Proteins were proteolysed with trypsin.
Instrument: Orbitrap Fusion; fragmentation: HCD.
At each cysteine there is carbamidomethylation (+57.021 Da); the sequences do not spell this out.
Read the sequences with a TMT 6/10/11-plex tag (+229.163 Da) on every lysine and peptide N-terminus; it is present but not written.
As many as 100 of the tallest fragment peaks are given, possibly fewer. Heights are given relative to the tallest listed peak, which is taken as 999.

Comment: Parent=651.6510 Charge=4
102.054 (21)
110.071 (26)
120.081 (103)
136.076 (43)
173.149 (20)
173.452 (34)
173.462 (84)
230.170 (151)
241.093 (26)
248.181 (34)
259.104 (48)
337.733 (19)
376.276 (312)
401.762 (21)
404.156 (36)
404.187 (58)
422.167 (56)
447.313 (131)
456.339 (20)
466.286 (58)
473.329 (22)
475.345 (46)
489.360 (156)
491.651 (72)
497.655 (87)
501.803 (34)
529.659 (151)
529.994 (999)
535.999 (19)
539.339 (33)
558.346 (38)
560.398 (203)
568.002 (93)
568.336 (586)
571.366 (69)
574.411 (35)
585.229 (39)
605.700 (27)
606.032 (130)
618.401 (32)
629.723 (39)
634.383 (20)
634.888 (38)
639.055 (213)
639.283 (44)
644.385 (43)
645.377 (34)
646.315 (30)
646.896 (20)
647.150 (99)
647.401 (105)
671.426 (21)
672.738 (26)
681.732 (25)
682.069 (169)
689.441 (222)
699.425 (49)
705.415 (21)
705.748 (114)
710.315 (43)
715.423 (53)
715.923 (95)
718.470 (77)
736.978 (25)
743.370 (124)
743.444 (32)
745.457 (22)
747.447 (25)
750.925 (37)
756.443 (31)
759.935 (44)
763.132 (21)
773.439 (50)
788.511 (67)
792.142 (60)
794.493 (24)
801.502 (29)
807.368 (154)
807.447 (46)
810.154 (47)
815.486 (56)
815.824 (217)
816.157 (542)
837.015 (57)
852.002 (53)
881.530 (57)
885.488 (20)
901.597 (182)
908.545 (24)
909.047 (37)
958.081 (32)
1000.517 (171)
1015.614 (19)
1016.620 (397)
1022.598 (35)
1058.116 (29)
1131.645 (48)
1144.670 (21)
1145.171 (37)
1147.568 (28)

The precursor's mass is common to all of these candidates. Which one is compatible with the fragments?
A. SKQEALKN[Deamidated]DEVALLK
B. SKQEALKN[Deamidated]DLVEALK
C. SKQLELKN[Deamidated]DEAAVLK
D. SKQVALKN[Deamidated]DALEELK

Candidate B. How many b and y ions does each candidate match? 23 for A, 31 for B, 8 for C and 17 for D.

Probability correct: 98%
Peak assignments:
- 376.276: y1+
- 489.360: y2+
- 560.398: y3+
- 689.441: y4+
- 788.511: y5+
- 901.597: y6+
- 1016.620: y7+
- 1131.645: y8+
- 801.502: y10++
- 837.015: y11++
- 763.132: y14+++
- 337.733: b2++
- 401.762: b3++
- 466.286: b4++
- 501.803: b5++
- 558.346: b6++
- 736.978: b7++
- 491.651: b7+++
- 794.493: b8++
- 529.994: b8+++
- 852.002: b9++
- 568.336: b9+++
- 908.545: b10++
- 606.032: b10+++
- 958.081: b11++
- 639.055: b11+++
- 1022.598: b12++
- 682.069: b12+++
- 1058.116: b13++
- 705.748: b13+++
- 743.444: b14+++
- 671.426: y4-H2O+
- 647.150: prec-H2O++++
- 647.401: prec-NH3++++
- 102.054: imm(E)
- 230.170: cleaved tag
- 909.047: b10++ 13C